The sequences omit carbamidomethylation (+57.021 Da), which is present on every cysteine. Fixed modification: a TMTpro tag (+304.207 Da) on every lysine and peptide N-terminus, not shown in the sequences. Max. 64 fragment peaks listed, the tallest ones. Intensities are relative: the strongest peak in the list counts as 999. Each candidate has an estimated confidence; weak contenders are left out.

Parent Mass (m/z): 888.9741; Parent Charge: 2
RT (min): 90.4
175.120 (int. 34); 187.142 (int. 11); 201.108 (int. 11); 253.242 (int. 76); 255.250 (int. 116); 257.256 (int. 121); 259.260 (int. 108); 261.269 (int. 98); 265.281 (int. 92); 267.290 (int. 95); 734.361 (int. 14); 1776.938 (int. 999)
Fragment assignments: 175.120 [y1], 734.361 [b5], 1776.938 [precursor]
Peptide: ADGADLGAEGVTLQR - toss-up, 60%; else something else - toss-up, 40%
Neutral mass: 1775.934 Da

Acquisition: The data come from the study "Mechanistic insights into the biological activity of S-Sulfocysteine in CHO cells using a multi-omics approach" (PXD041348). The sample originates from Cricetulus griseus. Experimental condition: run type: fraction series; strain: CHO-K1 GS; material: cells; extract: tryptic peptides, high pH reversed-phase fraction; fraction: fraction 1. Digestion was done with trypsin. Analysis was carried out on timsTOF Pro.